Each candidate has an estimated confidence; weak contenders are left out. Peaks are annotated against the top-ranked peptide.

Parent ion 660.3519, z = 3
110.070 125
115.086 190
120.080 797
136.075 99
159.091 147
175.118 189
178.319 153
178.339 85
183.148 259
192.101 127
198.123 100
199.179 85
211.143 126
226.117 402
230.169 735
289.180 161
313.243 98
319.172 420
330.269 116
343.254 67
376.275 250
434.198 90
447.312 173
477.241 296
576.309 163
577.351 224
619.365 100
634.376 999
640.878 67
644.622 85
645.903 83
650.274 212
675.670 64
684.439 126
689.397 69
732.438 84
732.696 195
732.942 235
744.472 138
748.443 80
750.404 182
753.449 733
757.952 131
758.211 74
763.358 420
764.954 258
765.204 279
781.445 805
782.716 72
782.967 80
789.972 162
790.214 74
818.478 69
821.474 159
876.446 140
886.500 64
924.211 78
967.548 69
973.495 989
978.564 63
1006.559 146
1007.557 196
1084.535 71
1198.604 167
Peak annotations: 175.118 (y1 +R), 319.172 (y3 +GS), 434.198 (y4 +D), 650.274 (y6 +SE), 763.358 (y7 +L), 876.446 (y8 +I), 973.495 (y9 +P), 1198.604 (y11 +PQ), 577.351 (b2 +[+229.1629]-FK[+72.0211]), 289.180 (b2(2+)), 634.376 (b3 +G), 781.445 (b4 +F), 1006.559 (b6 +PQ), 1084.535 (y10-NH3), 753.449 (a4), 978.564 (a6), 183.148 (internal-PI-CO), 198.123 (internal-PQ-CO), 211.143 (internal-PI), 226.117 (internal-PQ), 120.080 (F immonium), 230.169 (tag ion)
Rank 1: [+229.1629]-FK[+72.0211]GFPQPILSEDGSR, likely, 75%
Precursor neutral mass: 1978.034 Da

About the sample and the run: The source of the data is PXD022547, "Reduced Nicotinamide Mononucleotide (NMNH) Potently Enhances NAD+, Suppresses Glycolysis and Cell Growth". The sample is from Homo sapiens. Recorded for this sample: material: cultured cells. Digest: trypsin. Peptides were fragmented with HCD and the spectra were recorded on Orbitrap Fusion Lumos.